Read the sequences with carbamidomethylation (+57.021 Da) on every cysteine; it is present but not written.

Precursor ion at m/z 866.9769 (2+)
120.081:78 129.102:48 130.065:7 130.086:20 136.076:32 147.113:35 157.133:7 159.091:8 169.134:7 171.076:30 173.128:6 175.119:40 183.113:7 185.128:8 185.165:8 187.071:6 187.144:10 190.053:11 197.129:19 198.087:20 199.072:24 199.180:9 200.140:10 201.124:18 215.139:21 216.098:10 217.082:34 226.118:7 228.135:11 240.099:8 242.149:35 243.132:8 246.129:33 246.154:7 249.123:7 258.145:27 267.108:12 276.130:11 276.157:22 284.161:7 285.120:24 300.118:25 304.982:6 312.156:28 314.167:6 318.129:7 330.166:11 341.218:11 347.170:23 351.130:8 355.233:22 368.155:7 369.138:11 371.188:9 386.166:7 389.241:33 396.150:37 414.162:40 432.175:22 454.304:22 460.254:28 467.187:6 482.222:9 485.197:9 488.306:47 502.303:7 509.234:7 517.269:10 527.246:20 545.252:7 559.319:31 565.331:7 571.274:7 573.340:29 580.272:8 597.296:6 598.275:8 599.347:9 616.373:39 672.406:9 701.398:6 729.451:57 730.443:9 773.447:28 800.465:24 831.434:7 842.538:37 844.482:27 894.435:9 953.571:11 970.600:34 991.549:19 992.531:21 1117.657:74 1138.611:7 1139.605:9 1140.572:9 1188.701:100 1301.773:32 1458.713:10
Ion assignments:
147.11 → y_1
276.16 → y_2
389.24 → y_3
488.31 → y_4
616.37 → y_5
729.45 → y_6
842.54 → y_7
970.60 → y_8
1117.66 → y_9
1188.70 → y_10
1301.77 → y_11
216.10 → b_3
432.18 → b_5
545.25 → b_6
129.10 → y_1-H2O
130.09 → y_1-NH3
258.15 → y_2-H2O
599.35 → y_5-NH3
953.57 → y_8-NH3
198.09 → b_3-H2O
285.12 → b_4-H2O
414.16 → b_5-H2O
527.25 → b_6-H2O
598.28 → b_7-H2O
157.13 → int. IA-CO
185.13 → int. IA
199.07 → int. SE-H2O
200.14 → int. QV-CO
217.08 → int. SE
228.14 → int. QV
242.15 → int. QI
300.12 → int. TSE-H2O
312.16 → int. SEI-H2O
318.13 → int. TSE
330.17 → int. SEI
341.22 → int. IQV
347.17 → int. AFQ
355.23 → int. QII
454.30 → int. IIQV
460.25 → int. IAFQ
502.30 → int. FQII
120.08 → immonium F
Ranked matches:
1) GGTSEIAFQIIQVIEK (confident)
PTMs: none | Monoisotopic mass: 1731.9407 Da | Share of listed intensity explained: 61% | From protein: All-trans-retinol 13,14-reductase (DPMN_007008, A0A9D4MVQ0) | Protein's organism: Dreissena polymorpha | Measured neutral mass: 1731.939 Da

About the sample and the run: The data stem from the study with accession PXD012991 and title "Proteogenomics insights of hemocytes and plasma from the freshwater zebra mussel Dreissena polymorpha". Origin (species): Dreissena polymorpha. Cleaved with trypsin. Spectra were acquired on Q Exactive.